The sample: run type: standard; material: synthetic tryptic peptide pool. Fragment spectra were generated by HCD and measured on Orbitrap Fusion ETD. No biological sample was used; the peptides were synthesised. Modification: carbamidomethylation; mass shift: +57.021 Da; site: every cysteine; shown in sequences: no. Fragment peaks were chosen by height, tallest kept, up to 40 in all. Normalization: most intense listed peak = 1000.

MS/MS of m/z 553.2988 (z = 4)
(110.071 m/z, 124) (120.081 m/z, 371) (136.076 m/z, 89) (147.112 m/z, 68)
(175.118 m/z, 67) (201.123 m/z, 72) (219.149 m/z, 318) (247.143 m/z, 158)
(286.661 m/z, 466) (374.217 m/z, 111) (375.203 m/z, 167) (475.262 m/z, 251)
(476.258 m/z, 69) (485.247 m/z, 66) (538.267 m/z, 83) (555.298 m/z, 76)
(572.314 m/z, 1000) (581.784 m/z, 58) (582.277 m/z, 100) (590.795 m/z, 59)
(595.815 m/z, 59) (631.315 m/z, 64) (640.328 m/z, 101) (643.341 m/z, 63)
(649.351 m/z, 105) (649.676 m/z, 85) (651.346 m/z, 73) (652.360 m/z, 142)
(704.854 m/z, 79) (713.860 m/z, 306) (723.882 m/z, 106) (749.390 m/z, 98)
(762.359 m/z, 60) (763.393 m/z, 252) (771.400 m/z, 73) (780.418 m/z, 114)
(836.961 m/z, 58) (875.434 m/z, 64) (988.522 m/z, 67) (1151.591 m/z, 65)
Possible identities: {"FVQYLISAHHTEVLPTAQR": 0.99}
PTMs: none
Molecular formula: C101H156N28O28
Calculated monoisotopic mass: 2209.1644 Da
Error: +0.8 ppm
Backbone bonds with an ion: 11 of 18
Measured neutral mass: 2209.166 Da
Residues whose order the peaks leave open: F1-V2, S7-E12, A17-Q18
Peak assignments: 175.118 y1, 374.217 y3, 475.262 y4, 572.314 y5, 286.661 y5++, 723.882 y13++, 780.418 y14++, 836.961 y15++, 247.143 b2, 375.203 b3, 538.267 b4, 651.346 b5, 713.860 b12++, 763.393 b13++, 640.328 b11-H2O++, 704.854 b12-H2O++, 219.149 a2, 201.123 IS internal, 110.071 Imm-H, 120.081 Imm-F, 136.076 Imm-Y, 476.258 y4 13C